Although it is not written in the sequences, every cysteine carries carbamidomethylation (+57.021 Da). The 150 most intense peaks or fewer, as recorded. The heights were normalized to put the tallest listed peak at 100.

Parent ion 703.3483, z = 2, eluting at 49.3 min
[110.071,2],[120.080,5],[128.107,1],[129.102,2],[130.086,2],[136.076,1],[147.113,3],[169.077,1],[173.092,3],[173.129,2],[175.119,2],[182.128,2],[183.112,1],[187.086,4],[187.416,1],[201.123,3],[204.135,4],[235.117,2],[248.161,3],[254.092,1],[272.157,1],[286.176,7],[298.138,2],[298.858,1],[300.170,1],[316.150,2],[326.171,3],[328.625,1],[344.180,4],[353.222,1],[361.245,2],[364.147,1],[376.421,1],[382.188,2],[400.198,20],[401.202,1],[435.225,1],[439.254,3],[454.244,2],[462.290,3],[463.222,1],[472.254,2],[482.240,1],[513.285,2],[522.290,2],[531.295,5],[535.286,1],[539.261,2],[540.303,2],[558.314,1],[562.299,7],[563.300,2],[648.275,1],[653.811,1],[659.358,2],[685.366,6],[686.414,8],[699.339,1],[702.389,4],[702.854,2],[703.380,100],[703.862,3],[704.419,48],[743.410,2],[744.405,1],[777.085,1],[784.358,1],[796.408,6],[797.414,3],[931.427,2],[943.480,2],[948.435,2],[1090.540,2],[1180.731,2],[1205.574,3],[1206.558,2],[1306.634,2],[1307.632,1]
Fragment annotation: 147.113: y1; 562.299: y5; 796.408: y7; 943.480: y8; 1090.540: y9; 1205.574: y10; 1306.634: y11; 653.811: y11²⁺; 201.123: b2; 316.150: b3; 463.222: b4; 129.102: y1-H2O; 130.086: y1-NH3; 183.112: b2-H2O; 298.138: b3-H2O; 173.129: a2; 435.225: a4; 382.188: internal-FPH; 110.071: imm(H); 120.080: imm(F); 563.300: y5 isotope; 797.414: y7 isotope; 1307.632: y11 isotope
Peptide candidates: {"VTDFFPHPGFNK": 0.99}
Elemental formula: C68H92N16O17 | Calculated mass: 1404.6826 Da | Intensity explained: 17% | Backbone bonds with an ion: 7 of 11 | Protein match: Kallikrein-9 (KLK9, Q9UKQ9) | Protein's organism: Homo sapiens

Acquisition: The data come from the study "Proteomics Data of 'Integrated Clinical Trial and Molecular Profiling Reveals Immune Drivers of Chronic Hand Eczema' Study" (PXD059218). The sample under study is from Homo sapiens. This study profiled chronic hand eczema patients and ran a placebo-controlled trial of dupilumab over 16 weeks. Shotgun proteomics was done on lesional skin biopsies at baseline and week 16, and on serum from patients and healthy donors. Digest: trypsin. Acquisition: HCD on Orbitrap Exploris 480.